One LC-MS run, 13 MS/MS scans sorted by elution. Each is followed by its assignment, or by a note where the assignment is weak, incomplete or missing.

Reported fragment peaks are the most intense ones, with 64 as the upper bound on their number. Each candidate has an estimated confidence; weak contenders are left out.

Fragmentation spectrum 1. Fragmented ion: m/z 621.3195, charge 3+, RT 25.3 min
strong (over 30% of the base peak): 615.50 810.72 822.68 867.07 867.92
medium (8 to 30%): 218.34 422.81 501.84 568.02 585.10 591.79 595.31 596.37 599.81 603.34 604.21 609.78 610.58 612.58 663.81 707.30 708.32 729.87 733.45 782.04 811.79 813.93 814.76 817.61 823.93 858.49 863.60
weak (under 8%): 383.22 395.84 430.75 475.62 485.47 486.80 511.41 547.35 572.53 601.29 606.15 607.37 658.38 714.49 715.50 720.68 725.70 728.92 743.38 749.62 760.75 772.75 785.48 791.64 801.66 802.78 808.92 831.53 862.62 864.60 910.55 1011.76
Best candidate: KIYMAAANHQWVTEAK with an M+1 precursor - fairly high
Monoisotopic mass: 1859.9352 Da; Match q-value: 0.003; Stretches of unproven order: A5-N8, H9-Q10, T13-E14, A15-K16
Matched peaks:
218.34: y2+
547.35: y5+
663.81: y12++
707.30: b12++
728.92: y13++
733.45: y6+
810.72: y14++
822.68: b14++
863.60: b8+
864.60: b8+ isotope
867.07: y15++

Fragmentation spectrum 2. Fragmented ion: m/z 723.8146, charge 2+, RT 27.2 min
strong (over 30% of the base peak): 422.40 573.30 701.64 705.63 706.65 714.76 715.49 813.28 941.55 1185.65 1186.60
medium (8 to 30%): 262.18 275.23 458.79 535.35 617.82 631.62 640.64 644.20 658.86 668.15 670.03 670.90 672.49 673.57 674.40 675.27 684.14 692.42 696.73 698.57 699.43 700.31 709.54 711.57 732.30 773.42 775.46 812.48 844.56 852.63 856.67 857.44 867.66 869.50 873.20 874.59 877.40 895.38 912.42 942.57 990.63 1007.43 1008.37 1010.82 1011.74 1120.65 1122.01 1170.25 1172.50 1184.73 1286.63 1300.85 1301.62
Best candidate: C(cam)TN(deam)EENYLFQK - fairly high / C(cam)TNEEN(deam)YLFQK - very low
The site of the modification is ambiguous.
Monoisotopic mass: 1445.6133 Da; Error: +0.9 ppm; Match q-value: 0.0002; Stretches of unproven order: N3-E4, Q10-K11
Matched peaks (first sequence):
262.18: b2+
275.23: y2+
422.40: y3+
535.35: y4+
698.57: y5+
714.76: p-H2O++
732.30: b6-NH3+
812.48: y6+
895.38: b7-NH3+
912.42: b7+
941.55: y7+
942.57: y7+ isotope
1007.43: b8-H2O+
1008.37: b8-H2O+ isotope
1172.50: b9+
1185.65: y9+
1186.60: y9+ isotope
1286.63: y10+

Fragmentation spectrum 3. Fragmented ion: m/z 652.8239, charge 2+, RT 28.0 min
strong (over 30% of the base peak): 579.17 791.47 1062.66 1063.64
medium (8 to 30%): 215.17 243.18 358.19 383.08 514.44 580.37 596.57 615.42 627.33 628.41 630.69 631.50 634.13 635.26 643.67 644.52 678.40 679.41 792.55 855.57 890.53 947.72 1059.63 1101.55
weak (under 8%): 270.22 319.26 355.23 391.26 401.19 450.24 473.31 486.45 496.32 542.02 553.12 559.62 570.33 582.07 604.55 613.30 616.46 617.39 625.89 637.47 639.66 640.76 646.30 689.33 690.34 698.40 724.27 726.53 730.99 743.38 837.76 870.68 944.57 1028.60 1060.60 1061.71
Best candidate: IEN(deam)GVIVEMDGK - high
Monoisotopic mass: 1303.6330 Da; Error: +0.2 ppm; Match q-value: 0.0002; Stretches of unproven order: G11-K12
Matched peaks:
215.17: a2+
243.18: b2+
319.26: y3+
358.19: b3+
450.24: y4+
486.45: a5+
496.32: b5-H2O+
514.44: b5+
579.17: y5+
580.37: y5+ isotope
596.57: y11++
627.33: b6+
628.41: b6+ isotope
678.40: y6+
679.41: y6+ isotope
726.53: b7+
791.47: y7+
792.55: y7+ isotope
855.57: b8+
890.53: y8+
947.72: y9+
1062.66: y10+
1063.64: y10+ isotope
1101.55: b10+

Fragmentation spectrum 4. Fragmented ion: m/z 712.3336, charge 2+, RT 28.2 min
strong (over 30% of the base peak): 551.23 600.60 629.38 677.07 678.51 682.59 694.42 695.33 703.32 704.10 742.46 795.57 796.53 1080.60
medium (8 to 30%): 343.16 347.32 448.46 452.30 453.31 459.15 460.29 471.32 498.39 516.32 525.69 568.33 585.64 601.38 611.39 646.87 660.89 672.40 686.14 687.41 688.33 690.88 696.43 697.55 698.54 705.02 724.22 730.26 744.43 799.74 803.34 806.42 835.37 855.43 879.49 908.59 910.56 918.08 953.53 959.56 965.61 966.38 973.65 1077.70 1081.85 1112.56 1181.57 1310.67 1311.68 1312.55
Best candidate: IN(deam)DDGIVEDASFK - fairly high
Monoisotopic mass: 1422.6515 Da; Error: +0.8 ppm; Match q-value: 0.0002; Stretches of unproven order: N2-D3, E8-D9, A10-K13
Matched peaks:
452.30: y4+
459.15: b4+
516.32: b5+
611.39: b6-H2O+
629.38: b6+
696.43: y6+
703.32: p-H2O++
795.57: y7+
908.59: y8+
965.61: y9+
1080.60: y10+
1112.56: b11-H2O+
1310.67: y12+
1311.68: y12+ isotope

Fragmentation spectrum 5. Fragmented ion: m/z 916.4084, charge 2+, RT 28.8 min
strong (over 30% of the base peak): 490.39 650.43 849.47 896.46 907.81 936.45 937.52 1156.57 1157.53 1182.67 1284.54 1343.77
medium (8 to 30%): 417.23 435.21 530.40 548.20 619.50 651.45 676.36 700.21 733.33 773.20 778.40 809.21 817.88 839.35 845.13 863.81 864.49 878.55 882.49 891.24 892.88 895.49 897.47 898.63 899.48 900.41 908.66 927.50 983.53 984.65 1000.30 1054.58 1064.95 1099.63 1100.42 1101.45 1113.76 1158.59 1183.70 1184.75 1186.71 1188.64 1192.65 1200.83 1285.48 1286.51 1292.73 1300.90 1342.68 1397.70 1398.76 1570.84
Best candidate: SEAFLQGYSAQC(cam)PMSR - high
Monoisotopic mass: 1830.8029 Da; Error: -0.4 ppm; Stretches of unproven order: S1-A3, P13-M14, S15-R16
Matched peaks:
417.23: b4-H2O+
435.21: b4+
490.39: y4+
530.40: b5-H2O+
650.43: y5+
651.45: y5+ isotope
676.36: b6+
733.33: b7+
773.20: y13++
778.40: y6+
849.47: y7+
878.55: b8-H2O+
896.46: b8+
897.47: b8+ isotope
907.81: p-H2O++
936.45: y8+
937.52: y8+ isotope
983.53: b9+
1054.58: b10+
1099.63: y9+
1156.57: y10+
1157.53: y10+ isotope
1182.67: b11+
1183.70: b11+ isotope
1284.54: y11+
1285.48: y11+ isotope
1342.68: b12+
1397.70: y12+
1398.76: y12+ isotope
1570.84: b14+

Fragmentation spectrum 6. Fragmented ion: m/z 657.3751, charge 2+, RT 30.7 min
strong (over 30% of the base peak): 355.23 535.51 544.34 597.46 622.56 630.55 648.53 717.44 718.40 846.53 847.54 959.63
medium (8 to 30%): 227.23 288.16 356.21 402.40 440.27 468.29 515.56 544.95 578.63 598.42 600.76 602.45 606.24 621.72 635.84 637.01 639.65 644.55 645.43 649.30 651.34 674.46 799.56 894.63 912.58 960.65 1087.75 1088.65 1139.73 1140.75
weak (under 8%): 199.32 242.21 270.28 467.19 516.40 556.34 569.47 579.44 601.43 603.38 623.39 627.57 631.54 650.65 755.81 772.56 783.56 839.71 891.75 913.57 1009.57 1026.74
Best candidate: LIQLEN(deam)SINIR - fairly high
Monoisotopic mass: 1312.7351 Da; Error: +0.4 ppm; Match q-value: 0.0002; Stretches of unproven order: none
Matched peaks:
199.32: a2+
227.23: b2+
270.28: y2-H2O+
288.16: y2+
355.23: b3+
402.40: y3+
440.27: a4+
468.29: b4+
515.56: y4+
516.40: y4+ isotope
544.34: y9++
569.47: a5+
597.46: b5+
598.42: b5+ isotope
602.45: y5+
648.53: p-H2O++
717.44: y6+
718.40: y6+ isotope
799.56: b7+
846.53: y7+
847.54: y7+ isotope
894.63: b8-H2O+
912.58: b8+
913.57: b8+ isotope
959.63: y8+
960.65: y8+ isotope
1009.57: b9-NH3+
1026.74: b9+
1087.75: y9+
1088.65: y9+ isotope
1139.73: b10+
1140.75: b10+ isotope

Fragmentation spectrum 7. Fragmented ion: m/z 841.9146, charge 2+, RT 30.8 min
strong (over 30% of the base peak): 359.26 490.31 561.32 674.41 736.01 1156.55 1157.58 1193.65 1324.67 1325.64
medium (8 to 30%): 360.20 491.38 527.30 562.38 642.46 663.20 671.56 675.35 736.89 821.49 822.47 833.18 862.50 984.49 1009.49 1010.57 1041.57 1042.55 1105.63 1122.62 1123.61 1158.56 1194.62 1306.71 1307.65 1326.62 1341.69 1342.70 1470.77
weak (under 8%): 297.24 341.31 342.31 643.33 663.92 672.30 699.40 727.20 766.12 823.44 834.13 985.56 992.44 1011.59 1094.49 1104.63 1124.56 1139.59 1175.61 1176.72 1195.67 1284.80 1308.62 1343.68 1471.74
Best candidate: VIEGQN(deam)GYFIAMPSR - high
Monoisotopic mass: 1681.8134 Da; Error: +0.7 ppm; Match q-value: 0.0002; Stretches of unproven order: V1-I2, P13-R15
Matched peaks:
341.31: y3-H2O+
359.26: y3+
360.20: y3+ isotope
490.31: y4+
491.38: y4+ isotope
527.30: b5+
561.32: y5+
562.38: y5+ isotope
642.46: b6+
671.56: y12++
674.41: y6+
675.35: y6+ isotope
699.40: b7+
736.01: y13++
821.49: y7+
822.47: y7+ isotope
833.18: p-H2O++
862.50: b8+
984.49: y8+
985.56: y8+ isotope
992.44: b9-NH3+
1009.49: b9+
1010.57: b9+ isotope
1041.57: y9+
1042.55: y9+ isotope
1104.63: b10-H2O+
1105.63: b10-NH3+
1122.62: b10+
1123.61: b10+ isotope
1139.59: y10-NH3+
1156.55: y10+
1157.58: y10+ isotope
1175.61: b11-H2O+
1193.65: b11+
1194.62: b11+ isotope
1284.80: y11+
1306.71: b12-H2O+
1307.65: b12-NH3+
1308.62: b12-NH3+ isotope
1324.67: b12+
1325.64: b12+ isotope
1341.69: y12+
1342.70: y12+ isotope
1470.77: y13+
1471.74: y13+ isotope

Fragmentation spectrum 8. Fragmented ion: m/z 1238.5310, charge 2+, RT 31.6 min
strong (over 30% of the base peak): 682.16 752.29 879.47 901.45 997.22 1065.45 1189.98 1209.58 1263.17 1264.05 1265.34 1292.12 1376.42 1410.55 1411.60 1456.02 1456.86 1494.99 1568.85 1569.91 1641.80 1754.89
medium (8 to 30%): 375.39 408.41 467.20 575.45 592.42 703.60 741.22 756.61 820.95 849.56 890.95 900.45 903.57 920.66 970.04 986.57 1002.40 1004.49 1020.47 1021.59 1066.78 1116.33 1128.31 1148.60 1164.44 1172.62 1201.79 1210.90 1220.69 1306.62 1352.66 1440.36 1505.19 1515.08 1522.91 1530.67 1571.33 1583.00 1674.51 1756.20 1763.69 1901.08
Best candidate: NYENVTDALC(cam)ETADM(ox)DELVEK with an M+1 precursor - medium
Matched peaks:
375.39: y3+
592.42: a5+
879.47: y7+
1002.40: b9-H2O+
1020.47: b9+
1021.59: b9+ isotope
1065.45: y9+
1148.60: y10-H2O+
1410.55: b12+
1411.60: b12+ isotope
1456.02: y12+
1456.86: y12+ isotope
1568.85: y13+
1569.91: y13+ isotope
1754.89: y15+

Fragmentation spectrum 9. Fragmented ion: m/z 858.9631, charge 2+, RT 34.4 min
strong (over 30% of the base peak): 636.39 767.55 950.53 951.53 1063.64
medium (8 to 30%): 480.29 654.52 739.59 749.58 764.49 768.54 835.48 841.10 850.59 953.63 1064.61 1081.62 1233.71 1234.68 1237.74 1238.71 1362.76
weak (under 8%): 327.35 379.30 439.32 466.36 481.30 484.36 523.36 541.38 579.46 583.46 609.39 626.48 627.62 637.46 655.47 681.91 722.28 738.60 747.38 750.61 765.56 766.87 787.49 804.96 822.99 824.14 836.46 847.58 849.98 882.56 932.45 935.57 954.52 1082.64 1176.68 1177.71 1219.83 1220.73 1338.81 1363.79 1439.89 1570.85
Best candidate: ALGLEGLLN(deam)AQGVTTMK - high
Monoisotopic mass: 1715.9128 Da; Error: -0.7 ppm; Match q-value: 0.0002; Stretches of unproven order: A1-L2
Matched peaks:
327.35: a4+
379.30: y3+
466.36: b5-H2O+
480.29: y4+
481.30: y4+ isotope
484.36: b5+
523.36: b6-H2O+
541.38: b6+
579.46: y5+
626.48: a7+
636.39: y6+
654.52: b7+
655.47: b7+ isotope
681.91: y13++
738.60: y14++
739.59: a8+
747.38: y7-NH3+
749.58: b8-H2O+
750.61: b8-H2O+ isotope
764.49: y7+
765.56: y7+ isotope
766.87: y15++
767.55: b8+
768.54: b8+ isotope
835.48: y8+
836.46: y8+ isotope
849.98: p-H2O++
882.56: b9+
932.45: y9-H2O+
935.57: b10-H2O+
950.53: y9+
951.53: y9+ isotope
953.63: b10+
954.52: b10+ isotope
1063.64: y10+
1081.62: b11+
1082.64: b11+ isotope
1176.68: y11+
1177.71: y11+ isotope
1219.83: b13-H2O+
1233.71: y12+
1234.68: y12+ isotope
1237.74: b13+
1238.71: b13+ isotope
1338.81: b14+
1362.76: y13+
1363.79: y13+ isotope
1439.89: b15+
1570.85: b16+

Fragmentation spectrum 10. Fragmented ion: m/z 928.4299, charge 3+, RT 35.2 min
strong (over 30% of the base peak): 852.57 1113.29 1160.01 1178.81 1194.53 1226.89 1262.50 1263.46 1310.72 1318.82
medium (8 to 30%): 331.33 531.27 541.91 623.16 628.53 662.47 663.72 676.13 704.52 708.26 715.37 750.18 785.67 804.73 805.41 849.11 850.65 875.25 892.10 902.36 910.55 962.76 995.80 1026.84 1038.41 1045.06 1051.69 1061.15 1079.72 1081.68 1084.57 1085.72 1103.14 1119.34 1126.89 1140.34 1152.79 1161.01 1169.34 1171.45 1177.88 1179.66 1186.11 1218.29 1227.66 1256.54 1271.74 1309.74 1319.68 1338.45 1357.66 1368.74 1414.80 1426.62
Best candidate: DKYSEAANSFAALGYDGM(ox)NVMAEAIK with an M+1 precursor - high
Monoisotopic mass: 2781.2626 Da; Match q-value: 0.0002; Stretches of unproven order: D1-E5, A7-F10, G17-M18, N19-V20, A22-E23
Matched peaks:
331.33: y3+
531.27: y5+
623.16: b5+
628.53: b12++
662.47: y6+
704.52: b14-H2O++
708.26: y13++
852.57: b16++
875.25: y8+
1045.06: y20++
1061.15: b20++
1113.29: b10+
1126.89: b21++
1194.53: y11+
1226.89: b23++
1262.50: b24++
1309.74: b25-H2O++
1318.82: b25++
1357.66: y12+
1368.74: b13+
1414.80: y13+

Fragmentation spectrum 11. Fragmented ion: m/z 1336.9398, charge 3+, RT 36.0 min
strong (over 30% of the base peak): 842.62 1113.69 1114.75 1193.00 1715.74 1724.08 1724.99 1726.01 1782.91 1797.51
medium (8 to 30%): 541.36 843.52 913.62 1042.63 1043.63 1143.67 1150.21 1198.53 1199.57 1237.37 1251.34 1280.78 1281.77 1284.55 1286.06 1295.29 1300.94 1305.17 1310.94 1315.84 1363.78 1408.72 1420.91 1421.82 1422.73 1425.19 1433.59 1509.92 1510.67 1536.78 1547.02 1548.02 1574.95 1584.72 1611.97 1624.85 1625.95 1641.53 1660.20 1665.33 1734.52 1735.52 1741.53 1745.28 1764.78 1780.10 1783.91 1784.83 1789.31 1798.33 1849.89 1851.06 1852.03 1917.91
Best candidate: SIDVFPAWGHGIQTDGTPDC(cam)GC(cam)TDGGYTEAGLMGPIVR with an M+1 precursor - fairly high
Monoisotopic mass: 4006.7924 Da; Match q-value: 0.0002; Stretches of unproven order: S1-V4, P6-W8, G9-I12, T14-D15, G16-T17, P18-T23, D24-G25, G26-Y27, G31-M33, G34-R38
Matched peaks:
541.36: y5+
842.62: y8+
843.52: y8+ isotope
913.62: y9+
1042.63: y10+
1113.69: y21++
1143.67: y11+
1193.00: y23++
1237.37: b23++
1280.78: b12+
1300.94: y25++
1363.78: y13+
1408.72: b13+
1433.59: b27++
1509.92: b14+ or y29-NH3++
1547.02: y30++
1574.95: b30-H2O++
1624.85: b15+
1625.95: b15+ isotope
1724.08: y33++
1734.52: b33++
1782.91: b17+
1783.91: b17+ isotope
1797.51: y34++

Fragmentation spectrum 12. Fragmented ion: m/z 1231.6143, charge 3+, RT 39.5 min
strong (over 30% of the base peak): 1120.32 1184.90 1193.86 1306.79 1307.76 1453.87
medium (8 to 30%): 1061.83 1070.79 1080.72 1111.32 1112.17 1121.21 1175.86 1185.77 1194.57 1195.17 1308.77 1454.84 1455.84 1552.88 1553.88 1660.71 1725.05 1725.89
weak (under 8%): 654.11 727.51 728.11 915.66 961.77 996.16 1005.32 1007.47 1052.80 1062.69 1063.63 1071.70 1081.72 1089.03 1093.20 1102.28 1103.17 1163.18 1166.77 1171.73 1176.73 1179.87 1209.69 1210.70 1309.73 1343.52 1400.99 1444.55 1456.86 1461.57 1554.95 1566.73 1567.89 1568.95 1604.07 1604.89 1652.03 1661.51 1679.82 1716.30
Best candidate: DTTTGDTLSDPDHPIILESMVFPEPVIDVAIEPK with an M+1 precursor - high
Monoisotopic mass: 3690.8226 Da; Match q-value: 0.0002; Stretches of unproven order: D1-L8, S9-D10, P11-I15, L17-E18, P25-A30, P33-K34
Matched peaks:
654.11: y12++
961.77: b18++
996.16: b19-H2O++
1005.32: b19++
1007.47: b10+
1061.83: b20-H2O++
1070.79: b20++
1080.72: y10+
1081.72: y10+ isotope
1111.32: b21-H2O++ or y20-H2O++
1120.32: y20++ or b21++
1184.90: b22-H2O++
1193.86: b22++
1209.69: y11+
1210.70: y11+ isotope
1306.79: y12+
1307.76: y12+ isotope
1343.52: y24++
1444.55: y26++
1453.87: y13+
1454.84: y13+ isotope
1552.88: y14+
1553.88: y14+ isotope
1566.73: b15+
1604.07: b30++
1660.71: b31++
1679.82: b16+
1725.05: b32++

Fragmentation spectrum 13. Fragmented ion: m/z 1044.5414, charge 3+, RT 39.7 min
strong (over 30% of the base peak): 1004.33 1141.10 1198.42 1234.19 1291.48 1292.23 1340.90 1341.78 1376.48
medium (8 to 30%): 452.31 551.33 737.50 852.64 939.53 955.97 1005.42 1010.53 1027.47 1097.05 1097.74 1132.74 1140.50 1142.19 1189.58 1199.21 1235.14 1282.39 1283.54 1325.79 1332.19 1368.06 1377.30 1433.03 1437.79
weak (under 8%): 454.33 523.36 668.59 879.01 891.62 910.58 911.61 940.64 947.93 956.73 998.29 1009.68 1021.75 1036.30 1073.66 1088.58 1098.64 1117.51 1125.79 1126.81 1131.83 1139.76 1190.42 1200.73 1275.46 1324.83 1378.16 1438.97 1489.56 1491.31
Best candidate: GPILAVDADSNANLN(deam)EVLGEEVELTIGHIK - very low / GPILAVDADSNAN(deam)LNEVLGEEVELTIGHIK - very low / GPILAVDADSN(deam)ANLNEVLGEEVELTIGHIK - very low
The site of the modification is ambiguous.
Matched peaks (first sequence):
452.31: b5+
454.33: y4+
523.36: a6+
551.33: b6+
668.59: y6+
737.50: b8+
852.64: b9+
910.58: y8+
911.61: y8+ isotope
939.53: b10+
940.64: b10+ isotope
1004.33: y18++
1009.68: y9+
1097.05: y20++
1140.50: y21++
1189.58: y22-NH3++ or y22-H2O++
1198.42: y22++
1291.48: y24++
1324.83: y12+
1340.90: y25++
1376.48: y26++
1433.03: y27++
1437.79: y13+
1438.97: y13+ isotope
1489.56: y28++

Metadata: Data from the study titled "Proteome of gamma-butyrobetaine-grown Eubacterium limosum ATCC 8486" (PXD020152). Species: Eubacterium limosum. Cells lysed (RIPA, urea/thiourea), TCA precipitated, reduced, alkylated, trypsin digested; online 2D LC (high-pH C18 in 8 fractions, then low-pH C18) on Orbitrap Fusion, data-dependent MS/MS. Experimental condition: strain: ATCC 8486; genome: CP019962.1; material: cells; treatment: gamma-butyrobetaine as growth substrate; dose: 50 mM; medium: defined anaerobic low salt medium. Proteolytic enzyme: trypsin. Source instrument: Orbitrap Fusion. Fragment tolerance: 0.5 m/z.